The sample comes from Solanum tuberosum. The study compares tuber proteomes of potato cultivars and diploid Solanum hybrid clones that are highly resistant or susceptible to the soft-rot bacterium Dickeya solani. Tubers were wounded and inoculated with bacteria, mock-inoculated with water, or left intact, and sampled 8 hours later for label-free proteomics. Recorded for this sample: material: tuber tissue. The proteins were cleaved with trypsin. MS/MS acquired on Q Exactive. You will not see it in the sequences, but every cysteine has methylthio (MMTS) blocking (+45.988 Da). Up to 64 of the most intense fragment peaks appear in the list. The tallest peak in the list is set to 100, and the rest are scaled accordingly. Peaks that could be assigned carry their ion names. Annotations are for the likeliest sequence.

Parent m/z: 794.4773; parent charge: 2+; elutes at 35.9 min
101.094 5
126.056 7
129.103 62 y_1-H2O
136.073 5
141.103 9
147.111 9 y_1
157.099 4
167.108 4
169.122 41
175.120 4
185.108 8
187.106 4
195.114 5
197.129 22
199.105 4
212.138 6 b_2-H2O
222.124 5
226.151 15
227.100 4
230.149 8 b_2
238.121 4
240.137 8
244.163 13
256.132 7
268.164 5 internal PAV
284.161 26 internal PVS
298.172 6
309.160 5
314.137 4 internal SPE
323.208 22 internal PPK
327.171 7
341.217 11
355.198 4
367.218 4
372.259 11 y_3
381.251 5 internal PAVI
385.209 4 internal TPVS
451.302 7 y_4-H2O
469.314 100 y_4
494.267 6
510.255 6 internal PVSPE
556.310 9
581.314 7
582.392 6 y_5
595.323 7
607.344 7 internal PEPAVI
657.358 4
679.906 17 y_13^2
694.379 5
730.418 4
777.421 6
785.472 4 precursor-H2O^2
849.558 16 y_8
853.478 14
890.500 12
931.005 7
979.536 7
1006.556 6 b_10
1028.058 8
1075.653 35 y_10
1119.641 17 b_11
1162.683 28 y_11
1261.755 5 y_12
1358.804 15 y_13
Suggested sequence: KTPVSPEPAVIPPKK (confidence 99%)
Mods: none; Chemical formula: C74H126N18O20; Theoretical neutral mass: 1586.9396 Da; Mass error: +0.3 ppm; Order not shown by the fragments: K1-T2, P6-E7, P8-V10, P13-K14